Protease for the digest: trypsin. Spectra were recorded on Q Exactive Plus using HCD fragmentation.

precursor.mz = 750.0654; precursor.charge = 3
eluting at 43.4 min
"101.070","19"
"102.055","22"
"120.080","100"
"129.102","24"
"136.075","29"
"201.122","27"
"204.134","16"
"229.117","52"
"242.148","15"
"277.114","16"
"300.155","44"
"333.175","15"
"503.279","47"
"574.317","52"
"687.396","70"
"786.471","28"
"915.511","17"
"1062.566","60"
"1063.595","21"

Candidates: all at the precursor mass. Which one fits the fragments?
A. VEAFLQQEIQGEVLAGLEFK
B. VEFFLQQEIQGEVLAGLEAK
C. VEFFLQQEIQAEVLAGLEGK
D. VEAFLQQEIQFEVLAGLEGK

D, namely VEAFLQQEIQFEVLAGLEGK.

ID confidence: 99%
Peak assignments: 204.134 -> y2+ +GK, 333.175 -> y3+ +E, 503.279 -> y5+ +GL, 574.317 -> y6+ +A, 687.396 -> y7+ +L, 786.471 -> y8+ +V, 915.511 -> y9+ +E, 1062.566 -> y10+ +F, 229.117 -> b2+ +VE, 300.155 -> b3+ +A, 129.102 -> y1-H2O+, 201.122 -> a2+, 242.148 -> int LQ, 101.070 -> imm Q, 102.055 -> imm E, 120.080 -> imm F